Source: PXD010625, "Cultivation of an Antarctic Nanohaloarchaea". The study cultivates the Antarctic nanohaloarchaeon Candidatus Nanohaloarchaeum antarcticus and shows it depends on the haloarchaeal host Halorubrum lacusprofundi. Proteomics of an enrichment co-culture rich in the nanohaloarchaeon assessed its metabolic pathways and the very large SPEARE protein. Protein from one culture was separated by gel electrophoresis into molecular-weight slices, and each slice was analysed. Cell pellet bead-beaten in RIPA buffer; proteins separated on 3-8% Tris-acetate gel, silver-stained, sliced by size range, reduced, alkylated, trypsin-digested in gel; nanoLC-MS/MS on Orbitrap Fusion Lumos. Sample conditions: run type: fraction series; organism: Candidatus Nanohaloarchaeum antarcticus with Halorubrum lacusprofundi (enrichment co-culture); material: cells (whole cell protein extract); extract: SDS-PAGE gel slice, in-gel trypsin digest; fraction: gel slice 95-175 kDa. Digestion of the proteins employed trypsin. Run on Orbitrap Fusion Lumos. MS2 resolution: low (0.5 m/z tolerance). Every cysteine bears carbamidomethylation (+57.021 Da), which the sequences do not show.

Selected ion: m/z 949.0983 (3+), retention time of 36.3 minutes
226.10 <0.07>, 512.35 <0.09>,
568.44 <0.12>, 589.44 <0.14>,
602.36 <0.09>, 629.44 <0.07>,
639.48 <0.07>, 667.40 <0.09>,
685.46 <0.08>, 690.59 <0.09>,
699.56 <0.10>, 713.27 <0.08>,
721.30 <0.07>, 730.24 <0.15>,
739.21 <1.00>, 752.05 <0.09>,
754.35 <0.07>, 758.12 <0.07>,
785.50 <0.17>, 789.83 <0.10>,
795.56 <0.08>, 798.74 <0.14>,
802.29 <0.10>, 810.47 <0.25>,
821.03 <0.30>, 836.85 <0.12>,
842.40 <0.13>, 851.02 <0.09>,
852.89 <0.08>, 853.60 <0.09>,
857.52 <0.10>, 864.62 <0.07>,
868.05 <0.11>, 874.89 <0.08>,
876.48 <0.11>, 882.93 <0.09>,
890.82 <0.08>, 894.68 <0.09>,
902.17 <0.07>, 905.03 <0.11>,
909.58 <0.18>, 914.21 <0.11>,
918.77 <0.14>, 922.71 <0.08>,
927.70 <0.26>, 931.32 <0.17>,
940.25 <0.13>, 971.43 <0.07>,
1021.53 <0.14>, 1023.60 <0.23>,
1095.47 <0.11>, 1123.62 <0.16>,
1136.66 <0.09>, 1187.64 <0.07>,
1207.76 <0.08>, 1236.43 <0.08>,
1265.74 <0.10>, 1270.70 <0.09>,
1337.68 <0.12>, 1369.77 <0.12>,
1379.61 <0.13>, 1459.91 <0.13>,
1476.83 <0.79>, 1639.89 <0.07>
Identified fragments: 602.36 y5, 810.47 y7, 909.58 y8, 1023.60 y9, 512.35 y9^2, 1136.66 y10, 1265.74 y11, 1379.61 y13, 690.59 y13^2, 1476.83 y14, 1639.89 y15, 971.43 y17^2, 1021.53 y18^2, 1095.47 y19^2, 1207.76 y21^2, 1236.43 y22^2, 1369.77 b12, 685.46 b12^2, 721.30 y6-18, 639.48 b7-18, 629.44 a7, 739.21 y14^2 or y6
Possible sequences:
  DDSGGPQFTDWYPGGEINVAHNVVDR 99%
Calculated mass: 2844.2739 Da
Precursor mass error: -0.3 ppm